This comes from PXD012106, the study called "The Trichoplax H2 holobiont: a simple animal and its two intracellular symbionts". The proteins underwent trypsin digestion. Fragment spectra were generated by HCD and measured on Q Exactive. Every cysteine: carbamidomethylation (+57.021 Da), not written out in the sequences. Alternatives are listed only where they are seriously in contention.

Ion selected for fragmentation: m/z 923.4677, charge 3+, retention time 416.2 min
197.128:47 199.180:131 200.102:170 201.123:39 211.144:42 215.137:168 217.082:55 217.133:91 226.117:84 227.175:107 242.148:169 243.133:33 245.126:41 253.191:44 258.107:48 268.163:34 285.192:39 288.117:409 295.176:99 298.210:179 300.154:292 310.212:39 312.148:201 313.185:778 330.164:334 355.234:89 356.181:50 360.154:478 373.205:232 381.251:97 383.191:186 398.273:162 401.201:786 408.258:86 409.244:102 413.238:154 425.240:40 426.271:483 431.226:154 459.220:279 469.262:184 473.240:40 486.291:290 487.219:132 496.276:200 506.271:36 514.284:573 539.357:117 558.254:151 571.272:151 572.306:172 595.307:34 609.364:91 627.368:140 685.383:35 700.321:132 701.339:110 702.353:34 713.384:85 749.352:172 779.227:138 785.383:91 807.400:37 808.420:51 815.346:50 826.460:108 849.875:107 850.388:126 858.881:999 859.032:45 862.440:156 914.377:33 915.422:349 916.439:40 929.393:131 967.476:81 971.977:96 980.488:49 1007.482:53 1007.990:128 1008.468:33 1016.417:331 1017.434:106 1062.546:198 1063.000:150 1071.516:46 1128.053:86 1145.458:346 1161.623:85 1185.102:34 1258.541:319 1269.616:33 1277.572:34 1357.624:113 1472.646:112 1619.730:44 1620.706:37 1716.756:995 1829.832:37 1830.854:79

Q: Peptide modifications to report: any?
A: Negative.

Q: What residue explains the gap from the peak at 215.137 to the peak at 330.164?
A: The gap is 115.027, which matches aspartate (D), residue mass 115.027.

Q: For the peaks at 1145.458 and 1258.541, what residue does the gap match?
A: For a gap of 113.083, the match is leucine or isoleucine (L/I), with residue mass 113.084.

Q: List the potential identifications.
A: LTDALIQAIIPFDVIESNDEMQHR (prob. 99%)

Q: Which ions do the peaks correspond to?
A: 197.128: b2-H2O | 199.180: int(LI-CO) | 200.102: int(QA) | 211.144: int(IP) | 215.137: b2 | 217.082: int(TD) | 217.133: int(PF-CO) | 227.175: int(LI) | 242.148: int(IQ) | 243.133: int(IE) | 245.126: int(PF) | 288.117: int(TDA) | 298.210: int(ALI) | 300.154: int(DAL) | 313.185: int(IQA) | 330.164: b3 | 355.234: int(LIQ) | 360.154: int(PFD) | 373.205: a4 | 383.191: b4-H2O | 401.201: b4 | 413.238: int(DALI) | 426.271: int(ALIQ) | 459.220: int(PFDV) | 473.240: int(IPFD) | 486.291: a5 | 496.276: b5-H2O | 514.284: b5 | 571.272: y4 | 572.306: int(PFDVI) | 609.364: b6-H2O | 627.368: b6 | 700.321: y5 | 815.346: y6 | 826.460: b8 | 849.875: y14-H2O^2 | 858.881: y14^2 | 915.422: y15^2 | 929.393: y7 | 1007.482: y17^2 | 1016.417: y8 | 1063.000: y18-NH3^2 | 1071.516: y18^2 | 1128.053: y19^2 | 1145.458: y9 | 1258.541: y10 | 1357.624: y11 | 1472.646: y12 | 1716.756: y14 | 1829.832: y15

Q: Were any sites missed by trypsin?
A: Missed sites: 0.

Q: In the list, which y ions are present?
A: y4, y5, y6, y7, y8, y9, y10, y11, y12, y14, y15, y17, y18 and y19.